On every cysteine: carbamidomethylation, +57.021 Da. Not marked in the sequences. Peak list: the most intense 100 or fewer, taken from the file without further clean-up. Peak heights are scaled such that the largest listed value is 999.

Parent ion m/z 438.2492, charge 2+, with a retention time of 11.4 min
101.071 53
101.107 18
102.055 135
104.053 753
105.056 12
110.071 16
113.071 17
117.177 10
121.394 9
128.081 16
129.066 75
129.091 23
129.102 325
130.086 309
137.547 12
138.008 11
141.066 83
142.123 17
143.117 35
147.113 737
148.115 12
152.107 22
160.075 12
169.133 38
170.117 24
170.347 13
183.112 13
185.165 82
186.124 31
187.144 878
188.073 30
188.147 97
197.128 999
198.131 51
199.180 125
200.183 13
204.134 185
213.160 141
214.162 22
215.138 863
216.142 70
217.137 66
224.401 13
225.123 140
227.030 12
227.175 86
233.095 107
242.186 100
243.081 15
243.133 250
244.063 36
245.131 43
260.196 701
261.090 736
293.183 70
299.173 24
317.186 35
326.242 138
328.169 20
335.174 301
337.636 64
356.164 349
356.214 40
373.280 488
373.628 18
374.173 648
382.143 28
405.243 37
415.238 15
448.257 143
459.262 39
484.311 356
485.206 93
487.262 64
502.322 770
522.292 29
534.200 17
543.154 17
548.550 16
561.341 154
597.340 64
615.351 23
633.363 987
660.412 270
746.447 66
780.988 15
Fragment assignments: imm K 101.107; a1 102.055; imm M 104.053; imm M isotope 105.056; y1-H2O 129.102; y1-NH3 130.086; y1 147.113; y1 isotope 148.115; int. LL-CO 199.180; int. LL-CO isotope 200.183; a2 215.138; a2 isotope 216.142; int. LM-CO 217.137; b2-H2O 225.123; int. LL 227.175; int. ME-CO 233.095; y2-H2O 242.186; int. ME-H2O 243.081; b2 243.133; int. LM 245.131; y2 260.196; int. ME 261.090; y5(2+) 317.186; b3-H2O 356.164; y3 373.280; b3 374.173; y4-H2O 484.311; b4-H2O 485.206; y4 502.322; y5-H2O 615.351; y5 633.363; y6 746.447
Match: ELMELLK
Chance of being right: 0.99
Modified residues: none | Elemental formula: C39H70N8O12S | Share of listed intensity explained: 67% | Cleavages seen: 6 of 6 | Precursor neutral mass: 874.484 Da | Stretches of unproven order: none

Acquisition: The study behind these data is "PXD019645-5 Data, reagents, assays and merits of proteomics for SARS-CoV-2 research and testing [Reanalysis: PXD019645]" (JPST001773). enzyme=trypsin. The experiment used Orbitrap Fusion Lumos as its mass spectrometer.